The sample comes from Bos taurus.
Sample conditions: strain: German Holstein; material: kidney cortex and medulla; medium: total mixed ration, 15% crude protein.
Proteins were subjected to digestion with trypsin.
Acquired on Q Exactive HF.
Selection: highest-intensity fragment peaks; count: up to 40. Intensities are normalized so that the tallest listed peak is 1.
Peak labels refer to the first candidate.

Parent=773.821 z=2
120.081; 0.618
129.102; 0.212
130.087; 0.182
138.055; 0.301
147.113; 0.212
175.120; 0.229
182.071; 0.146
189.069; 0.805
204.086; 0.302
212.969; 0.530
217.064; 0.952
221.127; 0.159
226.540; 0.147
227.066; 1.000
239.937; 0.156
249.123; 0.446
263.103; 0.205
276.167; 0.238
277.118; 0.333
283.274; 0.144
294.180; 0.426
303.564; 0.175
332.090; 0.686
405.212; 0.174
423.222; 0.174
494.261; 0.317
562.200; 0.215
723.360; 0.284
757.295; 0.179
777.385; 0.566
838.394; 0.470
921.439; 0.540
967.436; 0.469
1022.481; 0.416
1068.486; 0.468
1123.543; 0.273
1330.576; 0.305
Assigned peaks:
  147.113 y1 +K
  294.180 y2 +F
  423.222 y3 +E
  494.261 y4 +A
  723.360 y6 +QT
  838.394 y7 +D
  967.436 y8 +E
  1068.486 y9 +T
  1330.576 y11 +DF
  217.064 b1 +[Acetyl]-C[Propionamide]
  332.090 b2 +D
  129.102 y1-H2O
  130.087 y1-NH3
  405.212 y3-H2O
  562.200 b4-H2O
  189.069 a1
  221.127 internal-FT-CO
  249.123 internal-FT
  263.103 internal-DF
  277.118 internal-EF
  120.081 immonium F
Best candidate: [Acetyl]-C[Propionamide]DFTEDQTAEFK
Probability: 99%
Modifications: acetylation on the N-terminus and propionamide on C1 | Monoisotopic mass: 1545.6293 Da | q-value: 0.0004 | Protein: Myosin light polypeptide 6 (MYL6, P60661) | Taxon: Bos taurus | Measured neutral mass: 1545.627 Da | Order taken from the database: Q7-T8